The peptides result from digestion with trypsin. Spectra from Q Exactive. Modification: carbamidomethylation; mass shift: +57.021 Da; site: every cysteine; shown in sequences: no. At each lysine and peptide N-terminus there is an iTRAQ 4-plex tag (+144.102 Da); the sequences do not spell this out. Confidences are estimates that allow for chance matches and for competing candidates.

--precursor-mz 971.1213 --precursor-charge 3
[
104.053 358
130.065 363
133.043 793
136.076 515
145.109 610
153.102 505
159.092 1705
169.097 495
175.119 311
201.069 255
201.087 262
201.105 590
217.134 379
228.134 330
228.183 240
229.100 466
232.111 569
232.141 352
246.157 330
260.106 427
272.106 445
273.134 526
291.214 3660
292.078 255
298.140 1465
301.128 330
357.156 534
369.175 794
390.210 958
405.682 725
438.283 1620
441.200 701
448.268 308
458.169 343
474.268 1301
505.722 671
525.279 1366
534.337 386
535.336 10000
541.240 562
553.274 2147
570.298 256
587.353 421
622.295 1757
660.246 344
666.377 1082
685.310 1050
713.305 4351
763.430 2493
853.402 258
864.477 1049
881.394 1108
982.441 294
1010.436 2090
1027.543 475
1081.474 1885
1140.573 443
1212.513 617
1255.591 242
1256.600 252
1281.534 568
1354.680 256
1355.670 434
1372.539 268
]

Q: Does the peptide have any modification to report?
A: The answer is no.

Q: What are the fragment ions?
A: 291.21 is y1 +K, 438.28 is y2 +F, 535.34 is y3 +P, 666.38 is y4 +M, 763.43 is y5 +P, 864.48 is y6 +T, 1027.54 is y7 +Y, 232.14 is b1 +S, 390.21 is b3 +TG, 553.27 is b4 +Y, 713.31 is b5 +C, 881.39 is b7 +PA, 1010.44 is b8 +E, 1081.47 is b9 +A, 1212.51 is b10 +M, 1372.54 is b11 +C, 525.28 is a4, 685.31 is a5, 853.40 is a7, 982.44 is a8, 169.10 is PA internal, 201.09 is AE internal, 201.11 is PM-CO internal, 228.13 is LN internal, 229.10 is PM internal, 232.11 is CV-CO internal, 260.11 is CV internal, 273.13 is NW-CO internal, 292.08 is MC internal, 298.14 is PAE internal, 301.13 is NW internal, 369.18 is PAEA internal, 458.17 is CPAE internal, 660.25 is PAEAMC internal, 104.05 is imm M, 133.04 is imm C(cam), 136.08 is imm Y, 159.09 is imm W, 145.11 is tag ion

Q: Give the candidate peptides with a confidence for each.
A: STGYCPAEAMCVLNWYTPMPFK
Estimated confidence: firm
Not ruled out: none in contention

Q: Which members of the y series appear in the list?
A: y1, y2, y3, y4, y5, y6 and y7.

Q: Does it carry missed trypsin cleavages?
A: Count: 0.

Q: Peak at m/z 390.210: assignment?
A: That peak, m/z 390.210, is b3: the first 3 residues (STG), charge 1+.

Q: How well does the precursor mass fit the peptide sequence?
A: Using the theoretical m/z of 971.1225, one obtains an error of -1.2 ppm.